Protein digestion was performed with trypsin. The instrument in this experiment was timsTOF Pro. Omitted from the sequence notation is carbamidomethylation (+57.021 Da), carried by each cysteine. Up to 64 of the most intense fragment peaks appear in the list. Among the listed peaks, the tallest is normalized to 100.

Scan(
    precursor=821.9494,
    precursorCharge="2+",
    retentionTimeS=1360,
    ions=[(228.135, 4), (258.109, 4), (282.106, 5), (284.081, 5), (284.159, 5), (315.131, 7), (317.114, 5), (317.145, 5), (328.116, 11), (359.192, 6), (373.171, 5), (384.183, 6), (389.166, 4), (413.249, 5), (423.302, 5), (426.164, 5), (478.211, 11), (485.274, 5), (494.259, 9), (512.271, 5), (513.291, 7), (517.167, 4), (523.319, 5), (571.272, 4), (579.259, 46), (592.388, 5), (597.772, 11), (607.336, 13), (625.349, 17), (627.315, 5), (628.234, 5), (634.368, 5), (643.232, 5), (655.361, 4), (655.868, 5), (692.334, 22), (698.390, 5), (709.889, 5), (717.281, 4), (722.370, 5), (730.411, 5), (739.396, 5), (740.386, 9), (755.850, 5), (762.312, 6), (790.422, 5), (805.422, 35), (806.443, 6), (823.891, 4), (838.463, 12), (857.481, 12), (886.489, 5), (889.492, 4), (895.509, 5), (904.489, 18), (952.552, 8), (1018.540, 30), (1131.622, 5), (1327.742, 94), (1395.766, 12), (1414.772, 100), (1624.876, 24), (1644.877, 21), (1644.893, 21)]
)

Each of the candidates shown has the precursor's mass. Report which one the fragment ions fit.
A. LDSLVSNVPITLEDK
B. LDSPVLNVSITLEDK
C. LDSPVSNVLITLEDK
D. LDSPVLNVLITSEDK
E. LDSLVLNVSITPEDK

D, that is, LDSPVLNVLITSEDK. Tally of matched b and y ions: 2 for A, 10 for B, 4 for C, 13 for D and 2 for E.

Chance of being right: 0.99
Peak annotations: y4 478.211 | y5 579.259 | y6 692.334 | y7 805.422 | y8 904.489 | y9 1018.540 | y10 1131.622 | y12 1327.742 | y13 1414.772 | b5 512.271 | b6 625.349 | b7 739.396 | b8 838.463 | y3-H2O 373.171 | y8-H2O 886.489 | y12-H2O^2 655.361 | y12-NH3^2 655.868 | b5-H2O 494.259 | b6-H2O 607.336 | b7-NH3 722.370 | int(LN) 228.135 | int(SPV) 284.159 | int(PVLNV) 523.319